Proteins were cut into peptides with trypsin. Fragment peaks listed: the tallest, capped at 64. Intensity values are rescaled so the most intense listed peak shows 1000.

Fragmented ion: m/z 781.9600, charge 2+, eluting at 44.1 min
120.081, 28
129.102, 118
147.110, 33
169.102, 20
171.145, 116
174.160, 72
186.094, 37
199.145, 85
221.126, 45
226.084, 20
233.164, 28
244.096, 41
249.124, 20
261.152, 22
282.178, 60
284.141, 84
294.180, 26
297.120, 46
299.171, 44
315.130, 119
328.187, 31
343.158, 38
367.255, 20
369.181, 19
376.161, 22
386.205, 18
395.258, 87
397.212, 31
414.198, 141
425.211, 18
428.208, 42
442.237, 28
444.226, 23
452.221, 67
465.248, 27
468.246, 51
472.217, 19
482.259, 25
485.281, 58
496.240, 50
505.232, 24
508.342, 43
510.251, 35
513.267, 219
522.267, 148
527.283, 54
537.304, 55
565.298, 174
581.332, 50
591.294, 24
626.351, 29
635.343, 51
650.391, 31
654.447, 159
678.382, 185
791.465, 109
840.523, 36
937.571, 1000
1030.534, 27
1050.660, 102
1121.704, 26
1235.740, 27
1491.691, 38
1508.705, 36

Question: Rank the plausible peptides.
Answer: VVENAIPGEPAIIIK [99%]

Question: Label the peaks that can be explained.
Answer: 654.447 -> y6+, 840.523 -> y8+, 937.571 -> y9+, 1050.660 -> y10+, 1121.704 -> y11+, 1235.740 -> y12+, 199.145 -> b2+, 328.187 -> b3+, 442.237 -> b4+, 513.267 -> b5+, 626.351 -> b6+, 129.102 -> y1-H2O+, 425.211 -> b4-NH3+, 496.240 -> b5-NH3+, 297.120 -> internal-ENA-H2O, 299.171 -> internal-NAI, 315.130 -> internal-ENA, 397.212 -> internal-IPGE, 414.198 -> internal-VENA, 565.298 -> internal-PGEPAI

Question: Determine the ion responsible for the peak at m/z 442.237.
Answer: At m/z 442.237 the ion is b4+, which denotes the first 4 residues (VVEN), charge 1+.

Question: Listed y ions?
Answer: y6, y8, y9, y10, y11 and y12.

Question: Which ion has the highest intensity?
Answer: mz=937.571; ion=y9+; description=the last 9 residues (PGEPAIIIK), charge 1+

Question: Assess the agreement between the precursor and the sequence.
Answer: Theoretical m/z 781.9612; mass error -1.6 ppm.